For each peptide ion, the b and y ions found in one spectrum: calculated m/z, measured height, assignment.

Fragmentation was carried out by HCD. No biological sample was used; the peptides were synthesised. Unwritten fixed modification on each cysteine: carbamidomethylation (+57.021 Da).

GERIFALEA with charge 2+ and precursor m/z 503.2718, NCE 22
187.07[1] b2,219.10[22] y2,332.18[7] y3,337.68[3] b6++,343.17[2] b3
394.23[18] b7++,403.22[2] y4,456.26[3] b4,458.75[47] b8++,550.29[1] y5
603.32[12] b5,674.36[35] b6,787.45[100] b7,916.49[17] b8

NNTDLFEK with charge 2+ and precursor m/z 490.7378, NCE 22
147.11[15] y1,229.09[50] b2,276.16[17] y2,330.14[7] b3,423.22[23] y3
433.72[10] y7++,445.17[3] b4,536.31[14] y4,558.25[1] b5,651.33[40] y5
752.38[100] y6,834.36[3] b7,866.43[19] y7

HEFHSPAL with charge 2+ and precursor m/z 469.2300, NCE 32
132.10[14] y1,203.14[22] y2,267.11[52] b2,276.12[56] b4++,300.19[100] y3
319.64[93] b5++,368.16[74] b6++,387.22[17] y4,403.68[70] b7++,414.18[50] b3
551.24[31] b4,638.27[70] b5,671.35[4] y6,800.39[5] y7,806.36[10] b7

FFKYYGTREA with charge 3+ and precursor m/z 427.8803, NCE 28
238.63[2] y4++,295.14[7] b2,348.67[2] y6++,375.20[10] y3,423.24[10] b3
476.25[24] y4,494.25[46] y8++,532.27[9] b8++,533.27[100] y5,567.78[48] y9++
586.30[14] b4,696.33[50] y6,859.39[78] y7

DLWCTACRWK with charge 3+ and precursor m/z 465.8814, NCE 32
147.11[16] y1,229.12[21] b2,325.17[2] y4++,333.19[5] y2,360.68[7] y5++
411.21[16] y6++,415.20[1] b3,489.29[8] y3,491.22[100] y7++,584.26[80] y8++
640.80[1] y9++,649.32[24] y4,720.36[40] y5,821.41[75] y6,981.44[37] y7

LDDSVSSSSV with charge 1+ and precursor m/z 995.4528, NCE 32
118.09[3] y1,205.12[23] y2,229.12[39] b2,292.15[20] y3,344.15[62] b3
379.18[5] y4,431.18[100] b4,466.21[24] y5,530.25[26] b5,565.28[8] y6
617.28[20] b6,704.31[7] b7

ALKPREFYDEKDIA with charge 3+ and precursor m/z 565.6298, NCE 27
185.13[21] b2,203.14[14] y2,446.26[5] y4,503.28[5] b8++,560.79[12] b9++
575.30[9] y5,625.31[7] b10++,689.36[16] b11++,691.83[100] y11++,746.88[53] b12++
755.88[56] y12++,803.42[2] b13++,812.42[5] y13++,1249.62[2] b10

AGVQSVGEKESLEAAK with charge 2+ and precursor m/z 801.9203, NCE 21
147.11[24] y1,218.15[24] y2,228.13[15] b3,289.19[44] y3,356.19[25] b4
418.23[14] y4,443.22[15] b5,542.29[23] b6,618.35[15] y6,624.33[16] y12++
688.36[62] y13++,693.35[33] b14++,728.36[18] b8,728.87[35] b15++,737.89[30] y14++
747.39[12] y7,875.48[29] y8,985.49[15] b10,1004.53[10] y9,1061.55[100] y10
1072.53[12] b11,1160.62[18] y11,1247.65[32] y12,1314.65[26] b13,1385.69[16] b14
1456.73[14] b15

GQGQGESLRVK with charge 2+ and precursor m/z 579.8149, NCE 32
147.11[12] y1,186.09[80] b2,243.11[26] b3,246.18[9] y2,371.17[5] b4
394.73[4] y7++,402.28[14] y3,457.23[2] b9++,458.76[9] y8++,487.27[61] y9++
506.76[2] b10++,515.37[10] y4,551.30[8] y10++,602.40[44] y5,731.44[18] y6
788.46[100] y7,913.45[7] b9,916.52[16] y8,973.54[91] y9,1012.52[5] b10

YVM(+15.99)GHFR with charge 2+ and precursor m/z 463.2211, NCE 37
175.12[36] y1,258.64[7] y4++,263.14[23] b2,322.19[27] y2,332.16[20] y5++
381.69[11] y6++,459.25[20] y3,516.27[100] y4,663.30[57] y5,762.37[9] y6

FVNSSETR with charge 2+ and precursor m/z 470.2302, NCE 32
175.12[4] y1,247.14[10] b2,276.17[12] y2,405.21[3] y3,492.24[8] y4
579.27[17] y5,693.32[100] y6,792.38[12] y7

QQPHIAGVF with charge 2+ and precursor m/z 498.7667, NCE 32
166.09[100] y1,246.12[1] b4++,257.12[10] b2,265.15[9] y2,302.66[3] b5++
322.18[1] y3,338.18[2] b6++,366.69[12] b7++,416.23[2] b8++,491.24[13] b4
506.30[1] y5,604.32[6] b5,643.36[2] y6,675.36[5] b6,732.38[19] b7
740.41[15] y7,831.45[10] b8

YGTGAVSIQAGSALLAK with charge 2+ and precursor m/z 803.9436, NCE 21
147.11[12] y1,218.15[13] y2,322.14[8] b3,331.23[13] y3,379.16[6] b4
444.32[6] y4,450.20[24] b5,549.27[33] b6,579.35[6] y12++,636.30[10] b7
659.41[29] y7,693.90[9] y15++,730.45[31] y8,749.38[9] b8,858.50[62] y9
877.44[12] b9,948.48[10] b10,971.59[22] y10,1058.62[100] y11,1157.69[38] y12
1285.75[6] y14

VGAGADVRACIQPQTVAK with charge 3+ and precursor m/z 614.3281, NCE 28
147.11[3] y1,157.10[19] b2,218.15[4] y2,228.13[5] b3,285.16[2] b4
317.22[1] y3,322.19[2] y6++,356.19[1] b5,418.27[2] y4,471.22[1] b6
599.80[1] b12++,636.35[3] y11++,643.38[18] y6,685.88[26] y12++,743.40[15] y13++
771.44[2] y7,778.91[10] y14++,807.43[46] y15++,842.94[37] y16++,871.45[100] y17++